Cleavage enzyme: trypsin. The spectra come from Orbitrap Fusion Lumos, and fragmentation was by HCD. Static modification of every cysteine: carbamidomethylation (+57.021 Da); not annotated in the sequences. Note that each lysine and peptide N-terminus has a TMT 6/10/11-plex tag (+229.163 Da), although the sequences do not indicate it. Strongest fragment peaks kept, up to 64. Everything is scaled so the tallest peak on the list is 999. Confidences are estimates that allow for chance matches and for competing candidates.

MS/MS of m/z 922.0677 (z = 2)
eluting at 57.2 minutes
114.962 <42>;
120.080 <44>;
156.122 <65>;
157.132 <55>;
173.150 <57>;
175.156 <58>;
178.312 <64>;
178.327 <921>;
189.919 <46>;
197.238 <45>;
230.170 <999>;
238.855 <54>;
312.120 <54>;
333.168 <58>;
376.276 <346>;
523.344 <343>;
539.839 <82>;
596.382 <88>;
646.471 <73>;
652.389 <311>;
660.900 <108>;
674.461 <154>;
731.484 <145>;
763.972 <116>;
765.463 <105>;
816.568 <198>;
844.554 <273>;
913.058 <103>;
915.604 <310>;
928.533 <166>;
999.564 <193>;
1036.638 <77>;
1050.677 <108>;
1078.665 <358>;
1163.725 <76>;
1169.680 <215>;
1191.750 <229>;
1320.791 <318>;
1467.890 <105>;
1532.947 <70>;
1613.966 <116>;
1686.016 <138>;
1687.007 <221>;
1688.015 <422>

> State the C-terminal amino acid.
That is lysine (K).

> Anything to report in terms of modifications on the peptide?
Nope.

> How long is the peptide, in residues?
Number of residues: 10.

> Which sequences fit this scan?
SKGIAYIEFK
Reliability: near certain
Close rivals: none

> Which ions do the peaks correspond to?
- y1 +K, 376.276
- y2 +F, 523.344
- y3 +E, 652.389
- y4 +I, 765.463
- y5 +Y, 928.533
- y6 +A, 999.564
- y8 +GI, 1169.680
- y9^2 +K, 763.972
- b2 +SK, 674.461
- b3 +G, 731.484
- b4 +I, 844.554
- b5 +A, 915.604
- b6 +Y, 1078.665
- b6^2, 539.839
- b7 +I, 1191.750
- b7^2, 596.382
- b8 +E, 1320.791
- b8^2, 660.900
- a2, 646.471
- a4, 816.568
- a6, 1050.677
- parent-H2O^2, 913.058
- F immonium, 120.080
- tag ion, 230.170